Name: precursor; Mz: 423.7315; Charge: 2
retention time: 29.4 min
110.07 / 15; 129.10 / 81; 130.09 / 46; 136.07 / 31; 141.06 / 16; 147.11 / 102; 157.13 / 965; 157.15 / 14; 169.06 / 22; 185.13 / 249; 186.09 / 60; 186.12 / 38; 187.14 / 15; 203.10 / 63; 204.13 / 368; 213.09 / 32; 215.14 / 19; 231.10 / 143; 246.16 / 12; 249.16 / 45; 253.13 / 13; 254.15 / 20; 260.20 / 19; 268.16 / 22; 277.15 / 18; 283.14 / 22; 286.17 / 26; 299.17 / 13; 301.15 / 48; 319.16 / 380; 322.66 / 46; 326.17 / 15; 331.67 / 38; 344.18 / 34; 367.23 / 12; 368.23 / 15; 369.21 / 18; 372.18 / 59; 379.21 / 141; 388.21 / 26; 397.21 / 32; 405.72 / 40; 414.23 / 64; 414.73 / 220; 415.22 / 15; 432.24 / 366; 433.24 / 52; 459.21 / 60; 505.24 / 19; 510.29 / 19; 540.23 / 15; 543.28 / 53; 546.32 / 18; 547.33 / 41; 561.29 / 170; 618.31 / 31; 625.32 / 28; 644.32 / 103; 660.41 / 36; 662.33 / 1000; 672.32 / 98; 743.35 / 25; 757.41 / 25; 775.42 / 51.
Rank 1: ALTELN(+0.98)GK
Match probability: 99%
Modifications: deamidation on N6 | Chemical formula: C36H63N9O14 | Calculated mass: 845.4494 Da | Intensity explained: 86% | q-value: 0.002 | Precursor neutral mass: 845.448 Da | Order not fixed by the main ion series: none
Fragment matches:
110.07 / 15 "none"; 129.10 / 81 "y1-H2O"; 130.09 / 46 "y1-NH3"; 136.07 / 31 "none"; 141.06 / 16 "none"; 147.11 / 102 "y1"; 157.13 / 965 "a2"; 157.15 / 14 "none"; 169.06 / 22 "none"; 185.13 / 249 "b2"; 186.09 / 60 "none"; 186.12 / 38 "y2-H2O"; 187.14 / 15 "internal LT-CO"; 203.10 / 63 "internal TE-CO"; 204.13 / 368 "y2"; 213.09 / 32 "internal TE-H2O"; 215.14 / 19 "internal LT"; 231.10 / 143 "internal TE"; 246.16 / 12 "none"; 249.16 / 45 "none"; 253.13 / 13 "none"; 254.15 / 20 "none"; 260.20 / 19 "none"; 268.16 / 22 "b3-H2O"; 277.15 / 18 "none"; 283.14 / 22 "none"; 286.17 / 26 "b3"; 299.17 / 13 "none"; 301.15 / 48 "y3-H2O"; 319.16 / 380 "y3"; 322.66 / 46 "y6-H2O 2+"; 326.17 / 15 "internal LTE-H2O"; 331.67 / 38 "y6 2+"; 344.18 / 34 "internal LTE"; 367.23 / 12 "none"; 368.23 / 15 "none"; 369.21 / 18 "none"; 372.18 / 59 "none"; 379.21 / 141 "y7-H2O 2+"; 388.21 / 26 "y7 2+"; 397.21 / 32 "b4-H2O"; 405.72 / 40 "none"; 414.23 / 64 "y4-H2O"; 414.73 / 220 "precursor-H2O 2+"; 415.22 / 15 "b4"; 432.24 / 366 "y4"; 433.24 / 52 "none"; 459.21 / 60 "internal TELN(+0.98)"; 505.24 / 19 "none"; 510.29 / 19 "b5-H2O"; 540.23 / 15 "none"; 543.28 / 53 "y5-H2O"; 546.32 / 18 "none"; 547.33 / 41 "none"; 561.29 / 170 "y5"; 618.31 / 31 "none"; 625.32 / 28 "b6-H2O"; 644.32 / 103 "y6-H2O"; 660.41 / 36 "none"; 662.33 / 1000 "y6"; 672.32 / 98 "none"; 743.35 / 25 "none"; 757.41 / 25 "y7-H2O"; 775.42 / 51 "y7".

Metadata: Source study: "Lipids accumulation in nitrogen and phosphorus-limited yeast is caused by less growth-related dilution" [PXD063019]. Organisms in this study: Yarrowia lipolytica and Rhodotorula toruloides. Conditions of this sample: strain: IFO0880; material: cells; method: label-free data-dependent acquisition, Orbitrap Fusion Lumos. The digest was prepared with trypsin. Fragmentation was carried out by HCD.